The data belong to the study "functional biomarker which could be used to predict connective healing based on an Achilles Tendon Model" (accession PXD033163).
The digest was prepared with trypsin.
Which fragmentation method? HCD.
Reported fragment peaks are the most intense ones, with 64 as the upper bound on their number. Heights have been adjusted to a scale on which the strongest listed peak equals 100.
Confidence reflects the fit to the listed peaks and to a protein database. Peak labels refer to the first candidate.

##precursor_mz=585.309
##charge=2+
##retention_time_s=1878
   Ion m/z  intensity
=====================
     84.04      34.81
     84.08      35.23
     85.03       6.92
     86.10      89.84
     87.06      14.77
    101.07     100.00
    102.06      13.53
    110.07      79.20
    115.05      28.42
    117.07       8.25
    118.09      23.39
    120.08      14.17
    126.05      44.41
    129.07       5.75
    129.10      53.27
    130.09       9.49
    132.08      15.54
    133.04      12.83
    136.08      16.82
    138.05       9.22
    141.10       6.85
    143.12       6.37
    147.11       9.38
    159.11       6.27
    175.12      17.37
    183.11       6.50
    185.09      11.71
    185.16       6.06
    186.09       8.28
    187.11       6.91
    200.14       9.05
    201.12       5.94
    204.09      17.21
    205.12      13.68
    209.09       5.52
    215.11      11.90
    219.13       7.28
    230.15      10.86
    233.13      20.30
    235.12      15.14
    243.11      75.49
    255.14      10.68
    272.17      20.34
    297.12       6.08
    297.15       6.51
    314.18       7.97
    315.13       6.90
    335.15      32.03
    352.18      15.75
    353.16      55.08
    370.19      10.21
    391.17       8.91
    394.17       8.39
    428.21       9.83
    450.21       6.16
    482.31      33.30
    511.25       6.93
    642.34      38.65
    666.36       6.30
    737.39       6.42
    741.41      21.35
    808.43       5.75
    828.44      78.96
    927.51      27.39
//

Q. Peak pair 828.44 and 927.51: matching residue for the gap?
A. Gap of 99.07 observed, consistent with residue mass 99.07 for valine (V).

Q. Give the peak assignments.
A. [(84.04, "Q-NH3 immonium"), (86.10, "L/I immonium"), (87.06, "a_2"), (101.07, "Q immonium"), (115.05, "b_2"), (133.04, "C(cam) immonium"), (175.12, "y_1"), (215.11, "a_3"), (243.11, "b_3"), (255.14, "y_2-NH3"), (272.17, "y_2"), (482.31, "y_4"), (511.25, "b_6-NH3"), (642.34, "y_5"), (741.41, "y_6"), (828.44, "y_7"), (927.51, "y_8")]

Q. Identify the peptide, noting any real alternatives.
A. GGQVSVC(cam)PLPR
Confidence: almost certain, 99%

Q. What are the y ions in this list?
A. y1, y2, y4, y5, y6, y7 and y8.

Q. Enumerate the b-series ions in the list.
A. b2 and b3.